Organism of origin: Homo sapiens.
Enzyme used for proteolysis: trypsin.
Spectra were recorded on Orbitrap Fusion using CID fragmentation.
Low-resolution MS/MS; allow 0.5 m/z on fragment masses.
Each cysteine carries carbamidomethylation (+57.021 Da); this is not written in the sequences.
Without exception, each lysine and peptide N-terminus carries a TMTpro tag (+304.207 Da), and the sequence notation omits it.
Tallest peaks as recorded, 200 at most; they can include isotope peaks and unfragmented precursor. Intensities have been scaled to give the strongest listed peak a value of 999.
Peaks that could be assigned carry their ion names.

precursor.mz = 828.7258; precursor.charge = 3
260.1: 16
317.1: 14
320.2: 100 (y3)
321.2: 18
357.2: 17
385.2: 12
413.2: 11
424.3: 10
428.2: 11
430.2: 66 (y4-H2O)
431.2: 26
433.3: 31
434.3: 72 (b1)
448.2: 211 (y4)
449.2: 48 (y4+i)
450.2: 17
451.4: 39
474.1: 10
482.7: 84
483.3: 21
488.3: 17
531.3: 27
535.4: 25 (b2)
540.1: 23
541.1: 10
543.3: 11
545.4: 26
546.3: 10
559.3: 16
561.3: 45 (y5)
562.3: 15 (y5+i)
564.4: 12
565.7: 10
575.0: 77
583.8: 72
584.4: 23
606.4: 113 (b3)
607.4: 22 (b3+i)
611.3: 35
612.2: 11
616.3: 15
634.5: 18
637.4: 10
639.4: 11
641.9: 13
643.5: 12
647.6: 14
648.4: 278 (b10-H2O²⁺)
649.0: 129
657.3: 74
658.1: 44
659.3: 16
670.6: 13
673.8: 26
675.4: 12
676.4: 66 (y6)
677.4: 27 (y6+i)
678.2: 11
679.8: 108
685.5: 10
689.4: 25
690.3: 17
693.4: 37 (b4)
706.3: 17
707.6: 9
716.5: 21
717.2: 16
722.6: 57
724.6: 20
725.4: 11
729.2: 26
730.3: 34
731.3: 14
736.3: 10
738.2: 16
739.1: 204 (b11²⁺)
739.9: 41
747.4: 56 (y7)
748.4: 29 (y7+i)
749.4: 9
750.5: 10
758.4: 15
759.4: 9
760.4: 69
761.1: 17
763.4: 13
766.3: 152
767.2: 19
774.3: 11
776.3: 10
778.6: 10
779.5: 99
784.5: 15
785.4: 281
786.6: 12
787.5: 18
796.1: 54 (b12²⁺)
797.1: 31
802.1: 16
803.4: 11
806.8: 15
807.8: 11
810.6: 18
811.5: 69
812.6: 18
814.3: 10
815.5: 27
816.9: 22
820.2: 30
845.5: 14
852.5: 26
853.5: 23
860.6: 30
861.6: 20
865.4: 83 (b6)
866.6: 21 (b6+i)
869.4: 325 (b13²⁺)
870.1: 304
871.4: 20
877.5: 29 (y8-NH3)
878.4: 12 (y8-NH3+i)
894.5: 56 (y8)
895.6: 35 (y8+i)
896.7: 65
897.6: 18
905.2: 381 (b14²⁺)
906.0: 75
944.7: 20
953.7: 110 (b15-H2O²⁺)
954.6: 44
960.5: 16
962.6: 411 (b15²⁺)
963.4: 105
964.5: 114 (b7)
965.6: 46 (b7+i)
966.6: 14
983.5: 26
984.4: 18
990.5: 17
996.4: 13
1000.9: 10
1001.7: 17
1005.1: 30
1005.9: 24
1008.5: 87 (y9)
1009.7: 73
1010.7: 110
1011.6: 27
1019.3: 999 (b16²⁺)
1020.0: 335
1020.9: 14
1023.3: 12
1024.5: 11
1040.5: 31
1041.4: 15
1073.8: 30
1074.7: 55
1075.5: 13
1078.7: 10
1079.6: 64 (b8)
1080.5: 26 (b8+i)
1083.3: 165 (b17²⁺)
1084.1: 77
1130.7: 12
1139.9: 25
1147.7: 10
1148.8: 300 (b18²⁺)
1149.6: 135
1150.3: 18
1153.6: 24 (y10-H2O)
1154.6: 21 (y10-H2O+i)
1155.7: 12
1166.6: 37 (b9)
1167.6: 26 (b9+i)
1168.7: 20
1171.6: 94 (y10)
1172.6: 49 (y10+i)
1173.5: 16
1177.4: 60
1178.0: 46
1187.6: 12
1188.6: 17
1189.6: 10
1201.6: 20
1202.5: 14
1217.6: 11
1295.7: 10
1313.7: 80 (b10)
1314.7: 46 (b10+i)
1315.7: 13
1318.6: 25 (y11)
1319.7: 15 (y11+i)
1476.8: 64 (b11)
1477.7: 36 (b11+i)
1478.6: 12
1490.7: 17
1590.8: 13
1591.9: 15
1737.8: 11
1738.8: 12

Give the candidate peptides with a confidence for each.
ETASGDVDSFYNFADIQMGI - 99%

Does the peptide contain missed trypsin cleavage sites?
No missed cleavages.

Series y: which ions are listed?
y3, y4, y5, y6, y7, y8, y9, y10 and y11.

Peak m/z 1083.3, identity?
At m/z 1083.3 the ion is b17²⁺, which denotes the first 17 residues (ETASGDVDSFYNFADIQ), charge 2+.

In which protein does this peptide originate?
Protein XRP2 (RP2, O75695), residues 331 to 350.